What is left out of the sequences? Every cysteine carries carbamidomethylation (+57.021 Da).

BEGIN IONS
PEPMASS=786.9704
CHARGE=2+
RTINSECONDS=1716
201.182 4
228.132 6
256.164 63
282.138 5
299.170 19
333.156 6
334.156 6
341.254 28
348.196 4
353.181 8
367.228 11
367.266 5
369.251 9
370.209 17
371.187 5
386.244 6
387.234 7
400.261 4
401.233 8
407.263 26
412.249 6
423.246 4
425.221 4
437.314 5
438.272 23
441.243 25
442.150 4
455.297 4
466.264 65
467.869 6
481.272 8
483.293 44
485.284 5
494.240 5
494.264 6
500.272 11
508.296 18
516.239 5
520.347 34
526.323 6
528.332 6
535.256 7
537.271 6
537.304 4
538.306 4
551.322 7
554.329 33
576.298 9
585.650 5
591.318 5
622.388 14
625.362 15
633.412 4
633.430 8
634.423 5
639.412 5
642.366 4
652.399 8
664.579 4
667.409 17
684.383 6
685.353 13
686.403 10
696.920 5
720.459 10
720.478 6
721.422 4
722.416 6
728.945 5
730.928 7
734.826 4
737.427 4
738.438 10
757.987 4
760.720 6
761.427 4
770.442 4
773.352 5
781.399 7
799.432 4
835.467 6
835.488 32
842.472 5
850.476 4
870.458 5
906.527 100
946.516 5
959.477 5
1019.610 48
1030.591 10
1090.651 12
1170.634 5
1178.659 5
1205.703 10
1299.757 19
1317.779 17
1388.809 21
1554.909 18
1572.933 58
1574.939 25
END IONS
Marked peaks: 228.13: internal LN | 256.16: b3 | 299.17: internal ALN | 341.25: a4 | 369.25: b4 | 370.21: internal AALN | 407.26: y3 | 455.30: a5 | 466.26: b5-NH3 | 483.29: b5 | 520.35: y4 | 537.30: b6-NH3 | 554.33: b6 | 633.43: y5 | 639.41: a7 | 667.41: b7 | 686.40: y13-NH3 2+ | 720.46: y6 | 721.42: b8-NH3 | 738.44: b8 | 835.47: b9-H2O | 835.49: y7 | 906.53: y8 | 1019.61: y9 | 1090.65: y10 | 1299.76: y12-H2O | 1317.78: y12 | 1388.81: y13 | 1572.93: precursor
First choice: LAALNALADSLIFIK
Estimated confidence: almost certain, 99%
Modifications: none
Calculated monoisotopic mass: 1571.9287 Da
Share of listed intensity explained: 59%
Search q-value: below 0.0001
Protein's organism: Saccharomyces cerevisiae
Measured neutral mass: 1571.926 Da
Residues the ladder does not order: L1-A2, F13-K15

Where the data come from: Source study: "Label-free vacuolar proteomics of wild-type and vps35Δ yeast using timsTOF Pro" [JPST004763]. The sample was sourced from Saccharomyces cerevisiae. Recorded for this sample: strain: BY4741; material: isolated vacuoles; genotype: vps35 deletion; time: stationary phase. For digestion, trypsin was used. Which instrument? timsTOF Pro.